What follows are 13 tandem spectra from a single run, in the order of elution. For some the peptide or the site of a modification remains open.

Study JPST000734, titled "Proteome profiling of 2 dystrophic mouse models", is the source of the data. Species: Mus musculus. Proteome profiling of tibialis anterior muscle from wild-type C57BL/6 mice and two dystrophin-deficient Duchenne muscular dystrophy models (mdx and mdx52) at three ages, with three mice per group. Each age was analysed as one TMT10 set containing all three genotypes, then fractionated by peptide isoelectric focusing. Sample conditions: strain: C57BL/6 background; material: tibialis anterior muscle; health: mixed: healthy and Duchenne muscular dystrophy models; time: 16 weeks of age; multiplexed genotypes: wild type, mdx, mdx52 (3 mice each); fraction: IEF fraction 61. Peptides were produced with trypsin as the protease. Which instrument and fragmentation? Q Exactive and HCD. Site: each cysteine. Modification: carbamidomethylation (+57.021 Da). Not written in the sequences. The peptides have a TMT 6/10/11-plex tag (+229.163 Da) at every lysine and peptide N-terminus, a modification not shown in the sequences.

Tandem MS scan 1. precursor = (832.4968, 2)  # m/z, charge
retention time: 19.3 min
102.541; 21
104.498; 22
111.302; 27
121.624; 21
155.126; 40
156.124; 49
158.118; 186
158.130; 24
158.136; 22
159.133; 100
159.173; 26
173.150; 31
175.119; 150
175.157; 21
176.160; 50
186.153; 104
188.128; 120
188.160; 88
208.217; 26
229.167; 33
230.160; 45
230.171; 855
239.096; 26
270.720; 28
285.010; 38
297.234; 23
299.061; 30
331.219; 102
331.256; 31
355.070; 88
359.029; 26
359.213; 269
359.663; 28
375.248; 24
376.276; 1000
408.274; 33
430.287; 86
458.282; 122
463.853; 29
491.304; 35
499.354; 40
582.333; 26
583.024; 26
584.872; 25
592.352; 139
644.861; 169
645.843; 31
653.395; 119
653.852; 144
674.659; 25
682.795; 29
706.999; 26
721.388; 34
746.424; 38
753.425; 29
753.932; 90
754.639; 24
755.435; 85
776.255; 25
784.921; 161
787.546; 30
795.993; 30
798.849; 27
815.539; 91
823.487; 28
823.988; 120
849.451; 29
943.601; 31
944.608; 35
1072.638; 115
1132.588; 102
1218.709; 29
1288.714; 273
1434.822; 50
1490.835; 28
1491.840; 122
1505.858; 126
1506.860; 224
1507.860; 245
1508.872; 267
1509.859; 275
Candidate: EVKQETDK (near certain)
Modifications: only the fixed ones; Order taken from the database: none
Fragment ions:
y1 376.276
y2 491.304
y3 592.352
y4 721.388
y5 849.451
y7 2+ 653.395
b1 359.213
b2 458.282
b3 815.539
b4 943.601
b5 1072.638
b7 1288.714
b7 2+ 644.861
a1 331.219
a2 430.287
a3 787.546
p-H2O 2+ 823.487
p-NH3 2+ 823.988
intact tag 230.171
b4 M+1 944.608

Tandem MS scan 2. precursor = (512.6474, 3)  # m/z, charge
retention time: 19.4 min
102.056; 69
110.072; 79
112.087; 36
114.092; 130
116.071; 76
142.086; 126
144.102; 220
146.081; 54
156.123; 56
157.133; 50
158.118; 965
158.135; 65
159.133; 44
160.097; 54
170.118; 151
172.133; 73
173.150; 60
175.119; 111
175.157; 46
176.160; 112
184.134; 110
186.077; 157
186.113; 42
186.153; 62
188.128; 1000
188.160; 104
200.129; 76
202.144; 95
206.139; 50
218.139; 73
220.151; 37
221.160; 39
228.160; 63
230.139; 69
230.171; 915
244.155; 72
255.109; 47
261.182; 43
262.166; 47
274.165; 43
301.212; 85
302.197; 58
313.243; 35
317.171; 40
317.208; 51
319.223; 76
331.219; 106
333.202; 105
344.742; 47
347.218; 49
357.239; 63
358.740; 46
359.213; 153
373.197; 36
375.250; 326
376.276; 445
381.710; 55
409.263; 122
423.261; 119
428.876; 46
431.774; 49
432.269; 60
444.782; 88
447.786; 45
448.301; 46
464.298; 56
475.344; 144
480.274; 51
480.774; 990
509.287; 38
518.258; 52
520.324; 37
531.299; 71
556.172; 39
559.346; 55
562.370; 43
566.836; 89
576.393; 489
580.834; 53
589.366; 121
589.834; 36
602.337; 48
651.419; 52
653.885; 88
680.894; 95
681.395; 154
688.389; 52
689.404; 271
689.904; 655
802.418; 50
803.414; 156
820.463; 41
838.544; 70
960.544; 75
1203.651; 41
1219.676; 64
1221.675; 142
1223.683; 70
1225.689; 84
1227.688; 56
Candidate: EKEDTVK (near certain)
Modifications: only the fixed ones; Order taken from the database: none
Fragment ions:
y1 376.276
y2 475.344
y3 576.393
y5 820.463
y6 2+ 589.366
b1 359.213
b2 2+ 358.740
b3 2+ 423.261
b4 960.544
b4 2+ 480.774
b5 2+ 531.299
b6 2+ 580.834
a1 331.219
internal KED 602.337
Imm-E 102.056
intact tag 230.171

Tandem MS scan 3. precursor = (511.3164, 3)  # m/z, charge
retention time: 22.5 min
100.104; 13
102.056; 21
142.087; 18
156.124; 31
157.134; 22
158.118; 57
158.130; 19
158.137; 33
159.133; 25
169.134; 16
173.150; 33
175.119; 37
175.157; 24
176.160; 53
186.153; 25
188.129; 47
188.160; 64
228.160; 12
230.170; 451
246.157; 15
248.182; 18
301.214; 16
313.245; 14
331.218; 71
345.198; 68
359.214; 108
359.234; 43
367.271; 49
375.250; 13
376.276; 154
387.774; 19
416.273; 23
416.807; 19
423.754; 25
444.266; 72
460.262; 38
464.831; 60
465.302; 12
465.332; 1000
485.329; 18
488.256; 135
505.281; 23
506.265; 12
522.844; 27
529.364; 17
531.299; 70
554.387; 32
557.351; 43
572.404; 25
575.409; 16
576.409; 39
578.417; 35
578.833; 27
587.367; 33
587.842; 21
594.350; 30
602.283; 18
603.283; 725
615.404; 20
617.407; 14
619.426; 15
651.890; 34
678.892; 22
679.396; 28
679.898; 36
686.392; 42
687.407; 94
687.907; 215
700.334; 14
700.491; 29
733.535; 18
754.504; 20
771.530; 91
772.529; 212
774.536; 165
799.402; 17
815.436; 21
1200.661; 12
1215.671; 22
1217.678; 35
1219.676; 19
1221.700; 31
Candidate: EEDPVKK (near certain)
Modifications: only the fixed ones; Order taken from the database: none
Fragment ions:
y1 376.276
y2 733.535
y2 2+ 367.271
y3 2+ 416.807
y4 2+ 465.332
y5 2+ 522.844
y6 2+ 587.367
b1 359.214
b2 488.256
b3 603.283
b4 700.334
b5 799.402
b6 2+ 578.833
a1 331.218
a2 460.262
internal PVK 554.387
Imm-E 102.056
intact tag 230.170

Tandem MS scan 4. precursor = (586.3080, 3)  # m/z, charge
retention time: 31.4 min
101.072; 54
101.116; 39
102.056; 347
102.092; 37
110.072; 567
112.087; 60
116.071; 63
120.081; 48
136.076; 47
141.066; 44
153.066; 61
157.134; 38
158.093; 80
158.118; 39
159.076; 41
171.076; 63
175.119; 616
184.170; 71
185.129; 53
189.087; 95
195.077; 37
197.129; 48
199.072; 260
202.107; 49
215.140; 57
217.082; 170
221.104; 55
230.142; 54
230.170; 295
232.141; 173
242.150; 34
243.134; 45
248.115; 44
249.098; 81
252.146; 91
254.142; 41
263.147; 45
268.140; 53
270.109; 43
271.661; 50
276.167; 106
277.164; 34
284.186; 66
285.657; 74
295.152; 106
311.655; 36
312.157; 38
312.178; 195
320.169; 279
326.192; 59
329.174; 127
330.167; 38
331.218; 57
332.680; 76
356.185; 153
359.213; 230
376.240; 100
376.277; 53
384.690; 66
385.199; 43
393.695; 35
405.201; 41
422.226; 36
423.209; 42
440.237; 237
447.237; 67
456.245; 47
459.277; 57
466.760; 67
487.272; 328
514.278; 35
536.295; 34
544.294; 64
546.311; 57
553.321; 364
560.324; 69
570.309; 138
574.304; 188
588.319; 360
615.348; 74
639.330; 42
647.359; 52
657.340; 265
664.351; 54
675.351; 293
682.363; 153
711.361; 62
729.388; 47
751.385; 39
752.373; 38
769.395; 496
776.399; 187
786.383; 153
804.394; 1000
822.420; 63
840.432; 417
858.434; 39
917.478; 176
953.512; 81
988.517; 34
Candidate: EQTSELASELQHR (near certain)
Modifications: only the fixed ones; Order taken from the database: none
Fragment ions:
y1 175.119
y2 312.178
y3 440.237
y4 553.321
y4 2+ 277.164
y5 682.363
y6 769.395
y6 2+ 385.199
y7 840.432
y8 953.512
b1 359.213
b2 487.272
b3 588.319
b4 675.351
b5 804.394
b6 917.478
b7 988.517
y1-NH3 158.093
y2-NH3 295.152
y3-H2O 422.226
y3-NH3 423.209
y4-NH3 536.295
y5-H2O 664.351
y5-H2O 2+ 332.680
y6-H2O 751.385
y6-NH3 752.373
y7-H2O 822.420
b3-H2O 570.309
b4-H2O 657.340
b5-H2O 786.383
a1 331.218
a2 459.277
a3 560.324
a4 647.359
a5 776.399
internal AS-H2O 141.066
internal LA-CO 157.134
internal AS 159.076
internal TS-H2O 171.076
internal LA 185.129
internal TS 189.087
internal SE-H2O 199.072
internal EL-CO 215.140
internal SE 217.082
internal LQ 242.150
internal EL 243.134
internal SEL-H2O 312.157
internal SEL 330.167
Imm-Q 101.072
Imm-E 102.056
Imm-H 110.072
Imm-R-NH3 112.087
intact tag 230.170

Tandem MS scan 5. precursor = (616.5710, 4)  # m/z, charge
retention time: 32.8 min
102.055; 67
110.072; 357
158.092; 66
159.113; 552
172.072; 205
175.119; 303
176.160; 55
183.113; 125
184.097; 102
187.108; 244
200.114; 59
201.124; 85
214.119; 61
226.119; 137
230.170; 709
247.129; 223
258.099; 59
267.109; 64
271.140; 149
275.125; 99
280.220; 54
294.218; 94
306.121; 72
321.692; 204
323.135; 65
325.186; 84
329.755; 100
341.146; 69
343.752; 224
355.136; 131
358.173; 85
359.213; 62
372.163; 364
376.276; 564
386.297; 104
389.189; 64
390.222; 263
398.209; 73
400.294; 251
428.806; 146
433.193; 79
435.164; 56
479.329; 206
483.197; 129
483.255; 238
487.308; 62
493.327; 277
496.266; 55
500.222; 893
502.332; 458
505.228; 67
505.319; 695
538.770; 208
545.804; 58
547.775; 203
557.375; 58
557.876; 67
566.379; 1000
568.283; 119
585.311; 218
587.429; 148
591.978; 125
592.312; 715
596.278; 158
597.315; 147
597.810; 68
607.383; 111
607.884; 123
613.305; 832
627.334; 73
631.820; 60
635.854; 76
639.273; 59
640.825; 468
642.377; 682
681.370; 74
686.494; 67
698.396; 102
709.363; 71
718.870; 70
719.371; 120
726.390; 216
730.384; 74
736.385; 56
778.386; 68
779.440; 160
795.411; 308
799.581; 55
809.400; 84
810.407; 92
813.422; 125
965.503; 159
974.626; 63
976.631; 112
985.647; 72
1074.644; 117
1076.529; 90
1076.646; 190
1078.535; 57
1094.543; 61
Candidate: no peptide assigned

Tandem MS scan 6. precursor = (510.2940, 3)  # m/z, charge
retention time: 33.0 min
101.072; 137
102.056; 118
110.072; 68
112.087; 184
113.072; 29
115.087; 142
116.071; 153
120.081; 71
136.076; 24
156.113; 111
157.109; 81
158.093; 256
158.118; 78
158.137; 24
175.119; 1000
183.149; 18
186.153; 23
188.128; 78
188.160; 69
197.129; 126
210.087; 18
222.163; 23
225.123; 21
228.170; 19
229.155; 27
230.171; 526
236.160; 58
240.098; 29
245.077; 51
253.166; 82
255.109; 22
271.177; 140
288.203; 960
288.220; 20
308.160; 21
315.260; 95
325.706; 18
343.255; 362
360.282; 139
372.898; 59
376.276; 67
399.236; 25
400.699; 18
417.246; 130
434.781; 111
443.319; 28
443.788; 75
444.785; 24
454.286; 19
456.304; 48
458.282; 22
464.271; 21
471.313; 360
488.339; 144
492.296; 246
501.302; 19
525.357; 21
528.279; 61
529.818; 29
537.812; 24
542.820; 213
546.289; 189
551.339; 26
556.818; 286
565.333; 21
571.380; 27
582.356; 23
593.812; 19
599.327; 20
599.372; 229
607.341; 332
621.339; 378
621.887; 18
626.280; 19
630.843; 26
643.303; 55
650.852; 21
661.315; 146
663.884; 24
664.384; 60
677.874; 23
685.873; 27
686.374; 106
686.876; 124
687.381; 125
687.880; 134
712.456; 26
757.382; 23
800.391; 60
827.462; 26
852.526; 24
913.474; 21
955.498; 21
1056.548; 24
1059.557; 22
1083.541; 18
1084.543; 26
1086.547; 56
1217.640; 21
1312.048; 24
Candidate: LQQLRDEELR (near certain)
Modifications: only the fixed ones; Order taken from the database: none
Fragment ions:
y1 175.119
y2 288.203
y3 417.246
y4 546.289
y5 661.315
y9 2+ 593.812
b1 343.255
b2 471.313
b3 599.372
b4 712.456
b5 2+ 434.781
b6 2+ 492.296
b7 2+ 556.818
b8 2+ 621.339
b9 2+ 677.874
y1-H2O 157.109
y1-NH3 158.093
y2-NH3 271.177
y3-H2O 399.236
y4-H2O 528.279
y5-H2O 643.303
y6-NH3 800.391
y6-NH3 2+ 400.699
y7-NH3 913.474
b2-NH3 454.286
a1 315.260
a2 443.319
a3 571.380
internal DE 245.077
Imm-Q 101.072
Imm-E 102.056
Imm-R-NH3 112.087
intact tag 230.171

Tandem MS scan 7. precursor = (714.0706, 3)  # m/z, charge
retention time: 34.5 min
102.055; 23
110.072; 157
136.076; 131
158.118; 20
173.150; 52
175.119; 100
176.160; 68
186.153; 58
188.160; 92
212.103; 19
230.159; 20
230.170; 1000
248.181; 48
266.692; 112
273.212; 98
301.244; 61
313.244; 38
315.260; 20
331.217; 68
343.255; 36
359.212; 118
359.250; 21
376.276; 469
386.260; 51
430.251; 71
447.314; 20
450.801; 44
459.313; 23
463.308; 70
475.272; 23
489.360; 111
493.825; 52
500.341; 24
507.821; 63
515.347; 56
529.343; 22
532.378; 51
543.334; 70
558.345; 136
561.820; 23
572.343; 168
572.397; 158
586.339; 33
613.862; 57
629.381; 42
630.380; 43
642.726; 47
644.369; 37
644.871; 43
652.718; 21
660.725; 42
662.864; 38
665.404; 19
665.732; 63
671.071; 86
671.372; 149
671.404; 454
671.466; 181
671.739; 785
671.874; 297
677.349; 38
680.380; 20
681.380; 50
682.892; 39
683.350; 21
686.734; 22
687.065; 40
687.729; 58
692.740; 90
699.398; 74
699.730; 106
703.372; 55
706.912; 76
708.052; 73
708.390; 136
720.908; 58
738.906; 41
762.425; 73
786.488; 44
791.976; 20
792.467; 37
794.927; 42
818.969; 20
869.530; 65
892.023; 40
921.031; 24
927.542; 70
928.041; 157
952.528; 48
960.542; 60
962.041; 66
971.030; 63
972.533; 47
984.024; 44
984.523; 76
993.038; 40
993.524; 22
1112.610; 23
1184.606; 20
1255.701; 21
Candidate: EALKNEM(ox)DVM(ox)IK (near certain)
Modifications: oxidation on M7 and oxidation on M10; Order taken from the database: M7-D8, V9-M10
Fragment ions:
y1 376.276
y2 489.360
b1 359.212
b2 430.251
b3 543.334
b4 2+ 450.801
b5 2+ 507.821
b6 2+ 572.343
b8 2+ 703.372
y1-NH3 359.250
y3-CH4SO 572.397
y4-CH4SO 671.466
y5-CH4SO 786.488
a1 331.217
p-CH4SO 3+ 692.740
p-NH3 3+ 708.390
Imm-E 102.055
intact tag 230.170

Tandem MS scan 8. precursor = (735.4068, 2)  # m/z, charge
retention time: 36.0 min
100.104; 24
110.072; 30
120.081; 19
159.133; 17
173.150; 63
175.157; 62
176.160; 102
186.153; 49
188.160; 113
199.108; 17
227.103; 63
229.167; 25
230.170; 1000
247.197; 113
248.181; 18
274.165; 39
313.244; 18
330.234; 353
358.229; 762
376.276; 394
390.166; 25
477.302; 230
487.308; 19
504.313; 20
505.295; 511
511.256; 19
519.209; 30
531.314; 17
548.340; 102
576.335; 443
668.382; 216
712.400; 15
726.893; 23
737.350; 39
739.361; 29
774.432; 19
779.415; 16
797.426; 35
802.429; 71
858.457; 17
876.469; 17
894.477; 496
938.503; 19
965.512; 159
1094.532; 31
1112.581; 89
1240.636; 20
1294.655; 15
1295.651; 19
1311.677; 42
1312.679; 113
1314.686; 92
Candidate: QFAPEYEK (near certain)
Modifications: only the fixed ones; Order taken from the database: Y6-E7
Fragment ions:
y1 376.276
y3 668.382
y4 797.426
y5 894.477
y7 1112.581
b1 358.229
b2 505.295
b3 576.335
b5 802.429
b7 1094.532
y2-H2O 487.308
y4-H2O 779.415
y5-H2O 876.469
a1 330.234
a2 477.302
a3 548.340
a5 774.432
p-NH3 2+ 726.893
internal PE-CO 199.108
internal PE 227.103
internal PEY 390.166
internal PEYE 519.209
Imm-F 120.081
intact tag 230.170

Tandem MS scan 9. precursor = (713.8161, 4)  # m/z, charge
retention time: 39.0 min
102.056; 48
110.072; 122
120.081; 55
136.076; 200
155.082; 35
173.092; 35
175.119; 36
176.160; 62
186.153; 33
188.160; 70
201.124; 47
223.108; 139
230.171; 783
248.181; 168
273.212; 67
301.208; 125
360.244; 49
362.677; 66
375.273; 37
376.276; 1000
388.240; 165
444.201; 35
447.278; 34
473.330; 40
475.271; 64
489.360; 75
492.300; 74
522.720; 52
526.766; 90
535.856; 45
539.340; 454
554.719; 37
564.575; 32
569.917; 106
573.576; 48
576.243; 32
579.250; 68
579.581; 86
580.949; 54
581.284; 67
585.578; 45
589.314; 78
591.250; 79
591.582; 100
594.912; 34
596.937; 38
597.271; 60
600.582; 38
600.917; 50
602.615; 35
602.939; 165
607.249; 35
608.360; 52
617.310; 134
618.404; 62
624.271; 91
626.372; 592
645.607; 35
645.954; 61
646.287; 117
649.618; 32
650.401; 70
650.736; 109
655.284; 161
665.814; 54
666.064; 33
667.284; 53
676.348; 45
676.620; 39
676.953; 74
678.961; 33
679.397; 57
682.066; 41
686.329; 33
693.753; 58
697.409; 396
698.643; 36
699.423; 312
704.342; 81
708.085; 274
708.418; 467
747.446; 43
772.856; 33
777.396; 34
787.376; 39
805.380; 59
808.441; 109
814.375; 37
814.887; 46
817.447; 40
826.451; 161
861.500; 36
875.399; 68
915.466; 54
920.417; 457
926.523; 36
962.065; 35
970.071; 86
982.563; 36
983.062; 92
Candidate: not identified

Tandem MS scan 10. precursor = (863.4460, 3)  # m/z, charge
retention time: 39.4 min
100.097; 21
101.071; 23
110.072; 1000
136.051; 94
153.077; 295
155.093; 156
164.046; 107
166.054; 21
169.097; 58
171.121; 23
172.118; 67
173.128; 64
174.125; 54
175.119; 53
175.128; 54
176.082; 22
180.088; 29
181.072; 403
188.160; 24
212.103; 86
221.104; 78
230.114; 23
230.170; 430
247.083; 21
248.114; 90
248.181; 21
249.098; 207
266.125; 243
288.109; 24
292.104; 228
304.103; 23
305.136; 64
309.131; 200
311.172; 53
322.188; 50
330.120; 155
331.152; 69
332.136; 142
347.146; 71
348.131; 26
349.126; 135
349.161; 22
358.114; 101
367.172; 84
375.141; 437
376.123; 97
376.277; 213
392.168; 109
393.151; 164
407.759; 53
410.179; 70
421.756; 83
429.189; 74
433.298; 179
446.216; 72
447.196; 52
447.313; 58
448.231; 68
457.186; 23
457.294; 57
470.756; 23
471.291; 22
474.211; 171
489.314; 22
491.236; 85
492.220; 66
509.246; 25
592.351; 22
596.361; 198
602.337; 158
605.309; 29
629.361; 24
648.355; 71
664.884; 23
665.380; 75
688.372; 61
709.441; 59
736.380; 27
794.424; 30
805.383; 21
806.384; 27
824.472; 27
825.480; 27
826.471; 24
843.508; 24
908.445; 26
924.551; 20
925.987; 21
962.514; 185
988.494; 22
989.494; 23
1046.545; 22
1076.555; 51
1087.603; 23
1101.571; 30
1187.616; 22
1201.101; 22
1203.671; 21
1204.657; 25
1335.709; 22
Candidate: RISQQVFDGNNM(ox)EDIYGK (very likely)
Modifications: oxidation on M12; Order taken from the database: R1-Q5, F7-D8, G9-E13
Fragment ions:
y1 376.277
y2 433.298
y3 596.361
y4 709.441
y5 824.472
b5 2+ 421.756
b6 2+ 471.291
b8 1203.671
b8 2+ 602.337
b5-NH3 825.480
b6-NH3 924.551
b11-NH3 2+ 736.380
Imm-Q 101.071
intact tag 230.170

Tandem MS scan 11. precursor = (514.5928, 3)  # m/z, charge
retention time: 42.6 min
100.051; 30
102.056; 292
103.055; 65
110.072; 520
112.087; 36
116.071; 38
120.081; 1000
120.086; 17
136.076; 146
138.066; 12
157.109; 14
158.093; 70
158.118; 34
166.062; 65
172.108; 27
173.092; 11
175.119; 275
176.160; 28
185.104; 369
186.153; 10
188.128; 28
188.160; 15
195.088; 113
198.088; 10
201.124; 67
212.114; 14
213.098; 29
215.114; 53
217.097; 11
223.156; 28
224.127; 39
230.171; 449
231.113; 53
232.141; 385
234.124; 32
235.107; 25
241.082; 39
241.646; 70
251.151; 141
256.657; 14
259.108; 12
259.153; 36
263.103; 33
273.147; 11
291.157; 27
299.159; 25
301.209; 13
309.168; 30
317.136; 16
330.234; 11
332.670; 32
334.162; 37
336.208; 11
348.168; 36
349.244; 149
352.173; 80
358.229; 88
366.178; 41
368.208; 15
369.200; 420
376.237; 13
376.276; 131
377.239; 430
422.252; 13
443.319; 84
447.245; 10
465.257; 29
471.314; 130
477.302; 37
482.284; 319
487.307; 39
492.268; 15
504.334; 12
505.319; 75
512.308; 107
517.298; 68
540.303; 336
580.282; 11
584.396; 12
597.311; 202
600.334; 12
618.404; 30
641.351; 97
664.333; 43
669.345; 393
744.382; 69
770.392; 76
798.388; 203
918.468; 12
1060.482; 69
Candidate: FYEEFDIHGR (near certain)
Modifications: only the fixed ones; Order taken from the database: none
Fragment ions:
y1 175.119
y2 232.141
y3 369.200
y3 2+ 185.104
y4 482.284
y4 2+ 241.646
y5 597.311
y5 2+ 299.159
y6 744.382
b1 377.239
b2 540.303
b3 669.345
b4 798.388
b6 1060.482
y1-H2O 157.109
y1-NH3 158.093
y2-NH3 215.114
y3-NH3 352.173
y4-NH3 465.257
y5-NH3 580.282
a1 349.244
a2 512.308
a3 641.351
a4 770.392
internal HG 195.088
internal IH-CO 223.156
internal FD-CO 235.107
internal IH 251.151
internal FD 263.103
internal DIH 366.178
Imm-E 102.056
Imm-H 110.072
Imm-R-NH3 112.087
Imm-F 120.081
Imm-Y 136.076
intact tag 230.171

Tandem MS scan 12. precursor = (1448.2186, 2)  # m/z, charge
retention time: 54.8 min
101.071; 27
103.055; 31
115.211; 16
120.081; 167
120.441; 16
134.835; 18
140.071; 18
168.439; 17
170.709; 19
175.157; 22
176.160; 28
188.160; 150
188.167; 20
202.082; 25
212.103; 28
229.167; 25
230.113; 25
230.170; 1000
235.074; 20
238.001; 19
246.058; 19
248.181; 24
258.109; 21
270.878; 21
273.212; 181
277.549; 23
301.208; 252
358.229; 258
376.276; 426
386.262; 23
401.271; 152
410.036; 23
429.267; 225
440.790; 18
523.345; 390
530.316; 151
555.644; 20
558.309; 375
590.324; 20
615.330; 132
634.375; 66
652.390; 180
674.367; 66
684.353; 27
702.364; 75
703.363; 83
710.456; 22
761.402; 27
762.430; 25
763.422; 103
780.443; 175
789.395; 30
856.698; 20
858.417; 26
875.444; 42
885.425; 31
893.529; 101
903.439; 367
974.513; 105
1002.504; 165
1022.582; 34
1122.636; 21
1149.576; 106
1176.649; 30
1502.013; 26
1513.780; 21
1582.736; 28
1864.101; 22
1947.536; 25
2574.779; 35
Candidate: AGAEGSSNVFSM(ox)FDQTQIQEFK (near certain)
Modifications: oxidation on M12; Order taken from the database: S11-Q15, T16-Q17
Fragment ions:
y1 376.276
y2 523.345
y3 652.390
y4 780.443
y5 893.529
y7 1122.636
b1 301.208
b2 358.229
b3 429.267
b4 558.309
b5 615.330
b6 702.364
b7 789.395
b8 903.439
b9 1002.504
b10 1149.576
y3-H2O 634.375
y4-H2O 762.430
y4-NH3 763.422
b6-H2O 684.353
b8-H2O 885.425
a1 273.212
a3 401.271
a4 530.316
a6 674.367
a7 761.402
a8 875.444
a9 974.513
internal SN 202.082
internal QT-H2O 212.103
internal QT 230.113
internal SM(ox) 235.074
internal QE 258.109
Imm-Q 101.071
Imm-F 120.081
intact tag 230.170

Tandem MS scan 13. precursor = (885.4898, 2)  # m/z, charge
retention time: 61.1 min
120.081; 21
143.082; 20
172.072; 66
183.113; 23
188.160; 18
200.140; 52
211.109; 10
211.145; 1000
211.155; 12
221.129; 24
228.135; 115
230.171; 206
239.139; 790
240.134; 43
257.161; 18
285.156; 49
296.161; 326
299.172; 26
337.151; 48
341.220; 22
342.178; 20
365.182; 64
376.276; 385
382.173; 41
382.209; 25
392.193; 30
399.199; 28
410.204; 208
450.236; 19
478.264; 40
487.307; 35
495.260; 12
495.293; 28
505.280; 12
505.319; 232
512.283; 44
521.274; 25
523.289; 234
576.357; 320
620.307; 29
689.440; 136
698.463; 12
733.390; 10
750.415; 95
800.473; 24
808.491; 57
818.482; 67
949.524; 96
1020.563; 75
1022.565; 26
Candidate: not identified